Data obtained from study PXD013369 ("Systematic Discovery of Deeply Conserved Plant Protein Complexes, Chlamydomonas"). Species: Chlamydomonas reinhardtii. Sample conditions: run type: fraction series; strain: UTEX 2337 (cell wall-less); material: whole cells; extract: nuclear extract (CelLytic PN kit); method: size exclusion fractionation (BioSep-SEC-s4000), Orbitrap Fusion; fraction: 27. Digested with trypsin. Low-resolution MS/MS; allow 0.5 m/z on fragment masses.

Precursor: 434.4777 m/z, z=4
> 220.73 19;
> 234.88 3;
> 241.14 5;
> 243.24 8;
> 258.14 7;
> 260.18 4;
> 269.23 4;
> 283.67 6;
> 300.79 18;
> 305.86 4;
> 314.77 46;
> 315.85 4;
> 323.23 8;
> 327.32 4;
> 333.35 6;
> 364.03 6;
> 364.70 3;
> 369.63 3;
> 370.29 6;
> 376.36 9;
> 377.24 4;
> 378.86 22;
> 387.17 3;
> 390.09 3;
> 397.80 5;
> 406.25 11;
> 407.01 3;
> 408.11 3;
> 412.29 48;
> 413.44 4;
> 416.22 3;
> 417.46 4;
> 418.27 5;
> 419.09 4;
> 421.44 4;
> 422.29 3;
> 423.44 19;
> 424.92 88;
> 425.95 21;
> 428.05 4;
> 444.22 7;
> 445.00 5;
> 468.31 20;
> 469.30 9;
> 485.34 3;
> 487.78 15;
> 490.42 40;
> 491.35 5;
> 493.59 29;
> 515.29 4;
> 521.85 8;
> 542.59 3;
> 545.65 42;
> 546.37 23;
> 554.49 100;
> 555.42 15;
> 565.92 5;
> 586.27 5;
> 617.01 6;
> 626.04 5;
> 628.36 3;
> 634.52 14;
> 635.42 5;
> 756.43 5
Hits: {"TRPIC(+57.02)QMPHVKPDR": "99%"}
Formula: C73H123N25O20S2 | Precursor error: -0.0 ppm | Intensity explained: 55% | Bonds covered: 9 of 13 | Source protein: Pyrrolo-quinoline quinone repeat domain-containing protein (CHLRE_12g547302v5, A0A2K3D718) | Position in protein: 540-553 | Neutral mass: 1733.882 Da | Residues whose order the peaks leave open: P3-I4, H9-V10, P12-R14
Peak labels:
m/z 554.49: y9++
m/z 424.92: y7++
m/z 314.77: b5++
m/z 545.65: y13+++
m/z 490.42: y8++
m/z 493.59: y12+++
m/z 378.86: b6++
m/z 468.31: b4
m/z 423.44: y10+++
m/z 634.52: y10++
m/z 376.36: y6++
m/z 756.43: b6
m/z 515.29: y4
m/z 387.17: y3
m/z 628.36: b5